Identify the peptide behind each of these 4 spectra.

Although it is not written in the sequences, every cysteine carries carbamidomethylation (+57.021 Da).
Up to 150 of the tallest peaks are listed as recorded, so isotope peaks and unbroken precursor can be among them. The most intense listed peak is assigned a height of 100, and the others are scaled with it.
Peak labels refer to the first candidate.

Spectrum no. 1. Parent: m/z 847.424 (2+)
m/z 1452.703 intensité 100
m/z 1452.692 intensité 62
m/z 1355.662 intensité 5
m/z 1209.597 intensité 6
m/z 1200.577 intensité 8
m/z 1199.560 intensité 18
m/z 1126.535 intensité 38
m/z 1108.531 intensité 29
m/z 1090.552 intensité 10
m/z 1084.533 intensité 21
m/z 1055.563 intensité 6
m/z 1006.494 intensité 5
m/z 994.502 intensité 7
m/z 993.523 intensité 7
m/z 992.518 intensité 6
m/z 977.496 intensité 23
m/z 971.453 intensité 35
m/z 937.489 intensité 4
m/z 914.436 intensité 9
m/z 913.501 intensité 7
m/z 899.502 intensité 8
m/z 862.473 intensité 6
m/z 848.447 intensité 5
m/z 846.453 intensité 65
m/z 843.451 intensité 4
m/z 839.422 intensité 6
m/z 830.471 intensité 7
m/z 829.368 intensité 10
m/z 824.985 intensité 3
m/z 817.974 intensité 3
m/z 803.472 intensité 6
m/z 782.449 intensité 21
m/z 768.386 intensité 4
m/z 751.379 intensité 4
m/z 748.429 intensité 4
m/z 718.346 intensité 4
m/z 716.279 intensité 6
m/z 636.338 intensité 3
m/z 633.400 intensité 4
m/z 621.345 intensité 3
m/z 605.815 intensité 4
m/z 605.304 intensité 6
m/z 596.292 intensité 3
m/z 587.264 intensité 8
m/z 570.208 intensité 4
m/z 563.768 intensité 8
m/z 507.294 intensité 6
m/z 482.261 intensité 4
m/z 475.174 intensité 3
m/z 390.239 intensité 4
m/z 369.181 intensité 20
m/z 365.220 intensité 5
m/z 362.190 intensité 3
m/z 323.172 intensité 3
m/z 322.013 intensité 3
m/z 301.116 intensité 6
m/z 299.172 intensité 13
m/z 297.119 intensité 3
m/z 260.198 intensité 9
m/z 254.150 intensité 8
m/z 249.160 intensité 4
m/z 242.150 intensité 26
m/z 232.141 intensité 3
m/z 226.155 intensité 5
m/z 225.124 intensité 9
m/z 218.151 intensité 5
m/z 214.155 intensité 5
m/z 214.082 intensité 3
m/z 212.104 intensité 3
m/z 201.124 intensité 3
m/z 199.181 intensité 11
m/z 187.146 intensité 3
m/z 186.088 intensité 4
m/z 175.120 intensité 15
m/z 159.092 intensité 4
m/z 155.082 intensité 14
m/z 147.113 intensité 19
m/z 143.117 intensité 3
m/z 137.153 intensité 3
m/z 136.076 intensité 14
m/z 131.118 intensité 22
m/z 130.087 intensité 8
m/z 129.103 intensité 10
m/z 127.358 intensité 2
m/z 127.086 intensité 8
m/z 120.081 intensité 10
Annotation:
| m/z | ion |
|---|---|
| 147.113 | y1 +K |
| 218.151 | y2 +A |
| 365.220 | y3 +F |
| 507.294 | y5 +AA |
| 636.338 | y6 +E |
| 914.436 | y8 +YD |
| 971.453 | y9 +G |
| 1084.533 | y10 +L |
| 1199.560 | y11 +D |
| 1355.662 | y13 +GV |
| 1452.703 | y14 +P |
| 242.150 | b2 +LQ |
| 129.103 | y1-H2O |
| 130.087 | y1-NH3 |
| 201.124 | y2-NH3 |
| 718.346 | y14-NH3²⁺ |
| 225.124 | b2-NH3 |
| 214.155 | a2 |
| 254.150 | int. PGV |
| 369.181 | int. PGVD |
| 482.261 | int. PGVDL |
| 120.081 | imm. F |
| 136.076 | imm. Y |
Interpretation: LQPGVDLGYDEAAFAK [secure, 99%]
Monoisotopic mass: 1692.8359 Da; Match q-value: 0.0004; Measured neutral mass: 1692.833 Da

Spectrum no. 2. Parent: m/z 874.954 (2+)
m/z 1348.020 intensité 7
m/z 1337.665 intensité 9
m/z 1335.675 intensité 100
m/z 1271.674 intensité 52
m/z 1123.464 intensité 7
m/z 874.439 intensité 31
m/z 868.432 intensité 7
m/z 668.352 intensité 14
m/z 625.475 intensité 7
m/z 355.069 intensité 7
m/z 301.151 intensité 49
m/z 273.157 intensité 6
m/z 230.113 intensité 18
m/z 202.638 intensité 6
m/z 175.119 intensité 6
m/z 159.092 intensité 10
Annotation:
| m/z | ion |
|---|---|
| 175.119 | y1 +R |
| 1335.675 | y12 |
| 230.113 | b3 +ASA |
| 301.151 | b4 +A |
| 1271.674 | y12-CH4SO |
| 273.157 | a4 |
Interpretation: ASAAIPSLFTPVM[Oxidation]QGSR [probable, 90%]
Monoisotopic mass: 1747.8927 Da; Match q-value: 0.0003; Measured neutral mass: 1747.893 Da

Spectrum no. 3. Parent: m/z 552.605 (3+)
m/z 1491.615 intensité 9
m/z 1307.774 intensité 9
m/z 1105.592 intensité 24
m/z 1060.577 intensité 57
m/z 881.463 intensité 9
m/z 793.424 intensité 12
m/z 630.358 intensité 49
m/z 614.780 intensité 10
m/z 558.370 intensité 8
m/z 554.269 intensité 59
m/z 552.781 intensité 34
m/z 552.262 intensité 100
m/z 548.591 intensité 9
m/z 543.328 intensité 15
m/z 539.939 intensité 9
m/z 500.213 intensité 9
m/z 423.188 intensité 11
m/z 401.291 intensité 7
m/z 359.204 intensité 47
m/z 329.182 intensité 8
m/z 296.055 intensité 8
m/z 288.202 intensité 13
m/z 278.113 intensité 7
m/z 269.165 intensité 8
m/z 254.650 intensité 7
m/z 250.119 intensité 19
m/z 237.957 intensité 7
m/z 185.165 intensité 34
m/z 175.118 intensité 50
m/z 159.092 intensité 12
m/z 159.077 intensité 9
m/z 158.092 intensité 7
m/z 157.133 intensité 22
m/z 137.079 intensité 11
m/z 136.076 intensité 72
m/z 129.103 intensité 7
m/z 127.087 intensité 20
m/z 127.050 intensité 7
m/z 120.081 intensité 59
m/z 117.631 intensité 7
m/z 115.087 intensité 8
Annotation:
| m/z | ion |
|---|---|
| 175.118 | y1 +R |
| 359.204 | y3 +PS |
| 543.328 | y5 +AI |
| 630.358 | y6 +S |
| 793.424 | y7 +Y |
| 278.113 | b2 +NY |
| 158.092 | y1-NH3 |
| 250.119 | a2 |
| 136.076 | imm. Y |
| 137.079 | imm. Y 13C |
Interpretation: NYANLAESYSAIPSR [probable, 90%]
Monoisotopic mass: 1654.7951 Da; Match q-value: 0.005; Measured neutral mass: 1654.793 Da

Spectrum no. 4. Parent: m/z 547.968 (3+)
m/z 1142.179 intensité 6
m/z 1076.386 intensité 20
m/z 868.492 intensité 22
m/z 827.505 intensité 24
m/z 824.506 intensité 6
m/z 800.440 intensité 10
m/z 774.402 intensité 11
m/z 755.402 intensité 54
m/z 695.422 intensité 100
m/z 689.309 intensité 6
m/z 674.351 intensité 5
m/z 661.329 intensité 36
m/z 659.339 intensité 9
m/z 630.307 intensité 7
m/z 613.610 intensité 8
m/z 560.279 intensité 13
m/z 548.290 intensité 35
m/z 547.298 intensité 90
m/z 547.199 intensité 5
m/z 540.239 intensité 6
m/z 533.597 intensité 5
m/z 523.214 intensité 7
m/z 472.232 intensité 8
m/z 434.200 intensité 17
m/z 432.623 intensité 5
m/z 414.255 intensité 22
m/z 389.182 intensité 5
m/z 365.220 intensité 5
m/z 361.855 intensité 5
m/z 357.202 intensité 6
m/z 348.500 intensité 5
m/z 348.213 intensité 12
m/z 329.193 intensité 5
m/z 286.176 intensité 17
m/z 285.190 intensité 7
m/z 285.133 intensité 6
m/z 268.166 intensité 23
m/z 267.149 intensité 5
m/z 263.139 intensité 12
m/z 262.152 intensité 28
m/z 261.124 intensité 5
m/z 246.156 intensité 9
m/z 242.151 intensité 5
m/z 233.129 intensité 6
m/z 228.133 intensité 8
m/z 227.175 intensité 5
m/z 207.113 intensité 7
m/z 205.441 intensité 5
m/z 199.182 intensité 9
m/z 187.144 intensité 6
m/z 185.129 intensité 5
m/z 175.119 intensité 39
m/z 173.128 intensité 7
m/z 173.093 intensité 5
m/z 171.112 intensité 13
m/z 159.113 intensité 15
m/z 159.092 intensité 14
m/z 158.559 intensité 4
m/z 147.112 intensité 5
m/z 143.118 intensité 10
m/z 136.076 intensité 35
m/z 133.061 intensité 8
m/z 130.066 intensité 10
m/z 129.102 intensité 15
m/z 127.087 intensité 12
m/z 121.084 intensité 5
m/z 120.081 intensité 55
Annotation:
| m/z | ion |
|---|---|
| 175.119 | y1 +R |
| 262.152 | y2 +S |
| 434.200 | y4 +GD |
| 661.329 | y6 +NI |
| 774.402 | y7 +L |
| 755.402 | b7 |
| 868.492 | b8 +L |
| 127.087 | b2-NH3²⁺ |
Interpretation: IRGGEIELLNIGDSR [probable, 90%]
Monoisotopic mass: 1640.8846 Da; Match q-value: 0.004; Measured neutral mass: 1640.882 Da

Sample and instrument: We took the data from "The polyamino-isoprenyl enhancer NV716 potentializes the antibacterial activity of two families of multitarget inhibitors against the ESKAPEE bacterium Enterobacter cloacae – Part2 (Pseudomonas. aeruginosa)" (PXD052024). The origin of the sample is Pseudomonas aeruginosa BWHPSA046. The digest was prepared with trypsin. The experiment used Q Exactive Plus as its mass spectrometer. Processing: isotope clusters collapsed and converted to charge 1; other peaks left as measured.